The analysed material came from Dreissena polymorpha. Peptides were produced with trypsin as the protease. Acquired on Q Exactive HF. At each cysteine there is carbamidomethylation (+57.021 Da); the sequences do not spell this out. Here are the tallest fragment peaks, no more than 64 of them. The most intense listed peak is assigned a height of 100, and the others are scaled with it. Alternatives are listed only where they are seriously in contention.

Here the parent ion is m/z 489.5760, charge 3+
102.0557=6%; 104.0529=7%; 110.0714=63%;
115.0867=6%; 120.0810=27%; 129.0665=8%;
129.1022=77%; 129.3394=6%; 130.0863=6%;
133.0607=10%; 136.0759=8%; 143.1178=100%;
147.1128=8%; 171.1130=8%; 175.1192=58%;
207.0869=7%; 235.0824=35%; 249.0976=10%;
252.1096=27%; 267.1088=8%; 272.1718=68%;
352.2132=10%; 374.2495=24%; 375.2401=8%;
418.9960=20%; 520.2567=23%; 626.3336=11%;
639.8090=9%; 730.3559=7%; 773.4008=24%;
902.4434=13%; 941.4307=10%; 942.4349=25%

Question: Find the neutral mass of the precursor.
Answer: Neutral mass = 3 × (m/z − 1.00728) = 1465.706 Da.

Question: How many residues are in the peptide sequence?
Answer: 12 residues long.

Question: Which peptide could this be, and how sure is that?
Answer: GIEQHEFHDKAR (0.99)

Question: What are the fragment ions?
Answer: 175.12: y1; 374.25: y3; 626.33: y5; 773.40: y6; 902.44: y7; 520.26: y8^2+; 171.11: b2; 143.12: a2; 249.10: int(HE-H2O); 267.11: int(HE); 102.06: Imm-E; 110.07: Imm-H; 120.08: Imm-F